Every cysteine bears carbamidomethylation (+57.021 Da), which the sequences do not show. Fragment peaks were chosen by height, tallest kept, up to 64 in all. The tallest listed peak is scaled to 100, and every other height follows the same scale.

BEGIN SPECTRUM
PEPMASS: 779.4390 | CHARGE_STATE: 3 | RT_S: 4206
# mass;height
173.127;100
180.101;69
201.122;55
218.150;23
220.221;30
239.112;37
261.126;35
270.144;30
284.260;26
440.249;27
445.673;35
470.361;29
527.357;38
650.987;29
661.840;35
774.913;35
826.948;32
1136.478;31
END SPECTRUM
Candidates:
* SLSAVLLSHAHIDHSGALPVLAK [low, 60%]
Neutral mass: 2335.295 Da
Marked peaks: 173.127 is a2, 201.122 is b2, 218.150 is y2, 270.144 is b3-H2O, 440.249 is b5-H2O, 527.357 is y5, 774.913 is y15-NH3^2, 826.948 is y16^2

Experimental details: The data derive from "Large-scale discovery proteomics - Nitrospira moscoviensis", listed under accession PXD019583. Species of origin: Nitrospira moscoviensis. Recorded for this sample: run type: fraction series; strain: M-1; genome: NZ_CP011801.1; material: cells; medium: NOB mineral salts medium with nitrite; setting: membrane bioreactor, steady state; extract: soluble protein fraction, high pH reversed-phase fractionated; fraction: high pH fraction 7. Digestion protease: trypsin. What were the spectra measured on? Q Exactive.